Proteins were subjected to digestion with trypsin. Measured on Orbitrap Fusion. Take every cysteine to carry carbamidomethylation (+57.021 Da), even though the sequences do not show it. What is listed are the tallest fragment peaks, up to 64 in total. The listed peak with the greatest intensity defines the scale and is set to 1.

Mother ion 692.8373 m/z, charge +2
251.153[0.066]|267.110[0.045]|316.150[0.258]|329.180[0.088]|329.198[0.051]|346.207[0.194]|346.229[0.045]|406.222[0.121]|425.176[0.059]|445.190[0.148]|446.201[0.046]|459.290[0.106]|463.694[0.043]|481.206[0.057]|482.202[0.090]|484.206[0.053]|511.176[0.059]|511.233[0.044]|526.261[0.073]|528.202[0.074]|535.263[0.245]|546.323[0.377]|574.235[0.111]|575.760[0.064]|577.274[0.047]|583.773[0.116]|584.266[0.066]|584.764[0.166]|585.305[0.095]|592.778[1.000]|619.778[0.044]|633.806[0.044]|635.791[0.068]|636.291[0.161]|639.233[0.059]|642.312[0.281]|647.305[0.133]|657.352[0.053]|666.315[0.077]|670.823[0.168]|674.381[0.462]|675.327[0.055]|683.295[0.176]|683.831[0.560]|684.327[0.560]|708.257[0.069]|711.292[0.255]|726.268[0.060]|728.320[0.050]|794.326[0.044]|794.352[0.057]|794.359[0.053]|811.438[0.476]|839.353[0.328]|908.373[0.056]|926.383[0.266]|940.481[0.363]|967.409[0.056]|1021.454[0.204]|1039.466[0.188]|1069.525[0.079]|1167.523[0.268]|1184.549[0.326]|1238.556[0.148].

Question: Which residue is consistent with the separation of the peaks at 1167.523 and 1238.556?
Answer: Peak-to-peak difference 71.033; matches alanine (A), residue mass 71.037.

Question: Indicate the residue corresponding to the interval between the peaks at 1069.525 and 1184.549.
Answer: Measured gap 115.024 versus residue mass 115.027: a match to aspartate (D).

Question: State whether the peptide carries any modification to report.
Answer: No, there is none to report.

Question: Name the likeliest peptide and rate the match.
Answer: TVDEEHQSIQAK (high)

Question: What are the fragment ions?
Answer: 267.110 int(EH), 316.150 b3, 329.180 y3-NH3, 346.207 y3, 406.222 y7^2+, 445.190 b4, 459.290 y4, 463.694 b8^2+, 511.176 int(DEEH), 511.233 b9-H2O^2+, 526.261 y9-H2O^2+, 535.263 y9^2+, 546.323 y5, 574.235 b5, 583.773 y10-H2O^2+, 584.266 b10^2+, 592.778 y10^2+, 619.778 b11^2+, 642.312 y11^2+, 657.352 y6-NH3, 674.381 y6, 683.295 a6, 683.831 parent-H2O^2+, 684.327 parent-NH3^2+, 711.292 b6, 811.438 y7, 839.353 b7, 908.373 b8-H2O, 926.383 b8, 940.481 y8, 1021.454 b9-H2O, 1039.466 b9, 1069.525 y9, 1167.523 b10, 1184.549 y10, 1238.556 b11

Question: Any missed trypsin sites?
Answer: There are none.

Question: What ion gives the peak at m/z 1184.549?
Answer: m/z 1184.549 is due to y10, that is, the last 10 residues (DEEHQSIQAK), charge 1+.

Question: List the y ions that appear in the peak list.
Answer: y3, y4, y5, y6, y7, y8, y9, y10 and y11.

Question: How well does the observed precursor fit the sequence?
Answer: m/z (calc) = 692.8388; error = -2.1 ppm.